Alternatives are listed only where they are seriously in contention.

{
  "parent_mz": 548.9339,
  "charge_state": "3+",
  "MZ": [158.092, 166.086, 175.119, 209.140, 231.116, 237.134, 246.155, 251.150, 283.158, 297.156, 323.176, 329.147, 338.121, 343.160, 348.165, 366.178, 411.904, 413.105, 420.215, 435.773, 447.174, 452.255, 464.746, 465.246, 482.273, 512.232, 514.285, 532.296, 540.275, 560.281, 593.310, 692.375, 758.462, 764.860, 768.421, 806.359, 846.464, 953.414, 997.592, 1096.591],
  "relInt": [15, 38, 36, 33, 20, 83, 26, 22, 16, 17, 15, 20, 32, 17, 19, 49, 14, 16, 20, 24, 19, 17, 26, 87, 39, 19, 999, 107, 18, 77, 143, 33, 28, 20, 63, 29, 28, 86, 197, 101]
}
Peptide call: HVEVQVFGDHHGNAV (0.90)
Theoretical neutral mass: 1643.7805 Da
Precursor mass error: -0.4 ppm
Source protein: Methylcrotonoyl-CoA carboxylase subunit alpha, mitochondrial (MCCC1, Q96RQ3)
Organism: Homo sapiens
Neutral mass: 1643.780 Da
Specificity: one end was not made by the enzyme
Residues the ladder does not order: H1-V2, G8-V15
Peak labels: {"y8": 806.36, "y9": 953.41, "b2": 237.13, "b3": 366.18, "b4": 465.25, "b5": 593.31, "b5²⁺": 297.16, "b6": 692.38, "y4-NH3": 343.16, "b3-H2O": 348.17, "a2": 209.14, "internal GDHH": 447.17}

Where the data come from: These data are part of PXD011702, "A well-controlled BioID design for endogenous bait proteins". Taxon: Homo sapiens. Experimental condition: strain: HCT116; material: cells; treatment: doxorubicin and biotin; dose: doxorubicin 1 µM; biotin 50 µM; time: 24 h; medium: McCoy's 5A with dialyzed FBS; extract: streptavidin enrichment of biotinylated proteins. enzyme=trypsin. The experiment used Q Exactive as its mass spectrometer. Charge deconvolution was applied to those fragments whose charge was readable.